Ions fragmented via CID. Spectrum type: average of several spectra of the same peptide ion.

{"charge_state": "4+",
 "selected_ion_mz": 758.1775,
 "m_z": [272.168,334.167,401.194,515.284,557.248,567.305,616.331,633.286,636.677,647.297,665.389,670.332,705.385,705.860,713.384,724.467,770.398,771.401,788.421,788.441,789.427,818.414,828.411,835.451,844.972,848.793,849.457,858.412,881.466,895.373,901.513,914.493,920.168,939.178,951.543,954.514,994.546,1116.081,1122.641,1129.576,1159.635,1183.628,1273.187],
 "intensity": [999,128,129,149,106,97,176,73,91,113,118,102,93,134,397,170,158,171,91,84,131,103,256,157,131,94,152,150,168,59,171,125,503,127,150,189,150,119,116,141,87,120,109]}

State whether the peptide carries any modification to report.
No, there is none to report.

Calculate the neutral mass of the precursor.
The neutral mass is 3028.681 Da, from (m/z − 1.00728) × 4.

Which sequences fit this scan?
TLSIIHTDLKPENILLVSTIDPTKDPR
Chance of being right: 99%

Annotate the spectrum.
272.17 y2, 920.17 b25+++, 713.38 y6, 828.41 y7, 954.51 y17++, 616.33 y5, 901.51 b16++, 881.47 b8, 994.55 b9, 515.28 y4, 1129.58 y10, 844.97 b15++, 939.18 y25+++, 665.39 b6, 1122.64 b10, 567.31 int. PENIL, 636.68 y17+++, 788.44 b14++

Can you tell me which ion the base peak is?
The peak at m/z 272.168 is y2: the last 2 residues (PR), charge 1+.

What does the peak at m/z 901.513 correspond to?
m/z 901.513 is labelled b16++, which refers to the first 16 residues (TLSIIHTDLKPENILL), charge 2+.

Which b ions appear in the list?
b6, b8, b9, b10, b14, b15, b16 and b25.

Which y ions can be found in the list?
y2, y4, y5, y6, y7, y10, y17 and y25.